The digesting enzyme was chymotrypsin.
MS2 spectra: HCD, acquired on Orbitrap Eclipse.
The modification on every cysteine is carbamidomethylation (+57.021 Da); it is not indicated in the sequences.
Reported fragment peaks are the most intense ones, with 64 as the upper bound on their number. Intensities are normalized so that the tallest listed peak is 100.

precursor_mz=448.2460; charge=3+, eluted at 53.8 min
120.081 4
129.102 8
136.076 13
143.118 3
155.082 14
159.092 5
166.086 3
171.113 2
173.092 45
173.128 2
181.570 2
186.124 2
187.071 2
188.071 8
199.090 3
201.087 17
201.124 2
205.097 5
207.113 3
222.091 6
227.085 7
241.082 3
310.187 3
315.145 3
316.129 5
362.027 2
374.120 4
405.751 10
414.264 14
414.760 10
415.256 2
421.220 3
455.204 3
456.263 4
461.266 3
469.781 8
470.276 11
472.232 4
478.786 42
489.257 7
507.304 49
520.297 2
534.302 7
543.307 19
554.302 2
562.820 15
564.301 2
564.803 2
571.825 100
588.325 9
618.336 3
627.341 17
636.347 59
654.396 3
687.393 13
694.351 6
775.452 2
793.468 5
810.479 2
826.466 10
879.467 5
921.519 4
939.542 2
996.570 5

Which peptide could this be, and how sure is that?
AEEGLRVVRQW
Posterior probability: 99%

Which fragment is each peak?
205.097 -> y(1), 489.257 -> y(3), 588.325 -> y(4), 687.393 -> y(5), 507.304 -> y(8)(2+), 571.825 -> y(9)(2+), 636.347 -> y(10)(2+), 201.087 -> b(2), 315.145 -> y(2)-H2O, 316.129 -> y(2)-NH3, 472.232 -> y(3)-NH3, 826.466 -> y(6)-NH3, 470.276 -> y(7)-NH3(2+), 996.570 -> y(8)-NH3, 562.820 -> y(9)-H2O(2+), 627.341 -> y(10)-H2O(2+), 173.092 -> a(2), 143.118 -> int GL-CO, 171.113 -> int GL, 187.071 -> int EG, 159.092 -> imm. W

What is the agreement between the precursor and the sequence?
Calculated m/z: 448.2457; error: +0.6 ppm.

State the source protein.
Phosphatidylserine lipase ABHD16A (ABHD16A, O95870), residues 463 to 473.

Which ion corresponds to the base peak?
Peak at m/z 571.825, assigned y(9)(2+): the last 9 residues (EGLRVVRQW), charge 2+.

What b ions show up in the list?
b2.